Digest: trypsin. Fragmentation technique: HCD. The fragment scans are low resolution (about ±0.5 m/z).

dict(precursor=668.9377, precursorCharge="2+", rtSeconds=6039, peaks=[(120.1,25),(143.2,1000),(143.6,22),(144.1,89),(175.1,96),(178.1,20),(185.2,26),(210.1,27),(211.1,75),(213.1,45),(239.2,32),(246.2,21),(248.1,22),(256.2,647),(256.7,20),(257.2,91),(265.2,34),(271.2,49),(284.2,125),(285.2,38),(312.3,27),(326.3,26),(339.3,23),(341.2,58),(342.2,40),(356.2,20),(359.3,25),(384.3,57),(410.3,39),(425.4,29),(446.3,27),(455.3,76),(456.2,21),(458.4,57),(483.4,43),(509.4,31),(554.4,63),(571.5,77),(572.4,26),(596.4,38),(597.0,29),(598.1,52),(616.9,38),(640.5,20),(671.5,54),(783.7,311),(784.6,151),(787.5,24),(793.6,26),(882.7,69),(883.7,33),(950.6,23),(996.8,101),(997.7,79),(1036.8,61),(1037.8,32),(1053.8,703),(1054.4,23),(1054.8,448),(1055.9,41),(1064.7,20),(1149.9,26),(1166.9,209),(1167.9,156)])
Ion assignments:
y1 +R	175.1
y2 +A	246.2
y3 +L	359.3
y4 +V	458.4
y5 +I	571.5
y7 +LV	783.7
y8 +V	882.7
y9 +N	996.8
y10 +G	1053.8
y11 +L	1166.9
b2 +[Carbamidomethyl]-LL	284.2
b4 +GN	455.3
y11-17	1149.9
a1	143.2
a2	256.2
b4 iso1	456.2
y5 iso1	572.4
y7 iso1	784.6
y8 iso1	883.7
y9 iso1	997.7
y11 iso1	1167.9
Interpretation: [Carbamidomethyl]-LLGNVLVIVLAR
Confidence: 90%
PTMs: carbamidomethylation on the N-terminus
Theoretical neutral mass: 1335.8602 Da
Error: +0.5 ppm
Intensity explained: 66%
Backbone bonds with an ion: 10 of 11
Observed mass: 1335.861 Da
Residues the ladder does not order: L6-V7